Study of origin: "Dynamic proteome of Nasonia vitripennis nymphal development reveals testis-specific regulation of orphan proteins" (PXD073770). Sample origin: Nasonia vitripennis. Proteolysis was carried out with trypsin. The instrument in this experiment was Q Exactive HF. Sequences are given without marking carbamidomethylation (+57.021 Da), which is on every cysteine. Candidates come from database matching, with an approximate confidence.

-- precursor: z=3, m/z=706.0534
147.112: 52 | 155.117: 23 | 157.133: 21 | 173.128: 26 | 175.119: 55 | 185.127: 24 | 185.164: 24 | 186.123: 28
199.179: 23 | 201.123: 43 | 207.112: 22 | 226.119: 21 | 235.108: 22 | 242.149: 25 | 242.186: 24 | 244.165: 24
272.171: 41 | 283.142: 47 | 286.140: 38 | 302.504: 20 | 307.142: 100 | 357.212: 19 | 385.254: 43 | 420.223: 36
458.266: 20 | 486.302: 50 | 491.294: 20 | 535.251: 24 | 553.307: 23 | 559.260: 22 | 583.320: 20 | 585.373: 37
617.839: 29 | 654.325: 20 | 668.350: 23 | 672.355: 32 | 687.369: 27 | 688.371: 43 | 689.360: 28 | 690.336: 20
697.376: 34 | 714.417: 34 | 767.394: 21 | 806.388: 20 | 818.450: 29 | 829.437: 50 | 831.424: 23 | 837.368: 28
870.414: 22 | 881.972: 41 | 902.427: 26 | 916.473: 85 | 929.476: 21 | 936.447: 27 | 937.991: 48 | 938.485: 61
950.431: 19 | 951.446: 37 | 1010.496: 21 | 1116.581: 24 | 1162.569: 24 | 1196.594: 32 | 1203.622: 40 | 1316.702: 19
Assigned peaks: y8 (916.473), y1 (175.119), y7 (829.437), y4 (486.302), y17²⁺ (937.991), y3 (385.254), y11 (1203.622), y5 (585.373), y6 (714.417), b6 (672.355), y10 (1116.581), b2 (242.186), y17-NH3²⁺ (929.476), y12 (1316.702), b3 (357.212)
Assignment: IKDVTDKLSSLSDEVTPLR 0.99
Formula: C91H158N24O33; Calculated mass: 2115.1423 Da; Error: -1.9 ppm; Observed mass: 2115.138 Da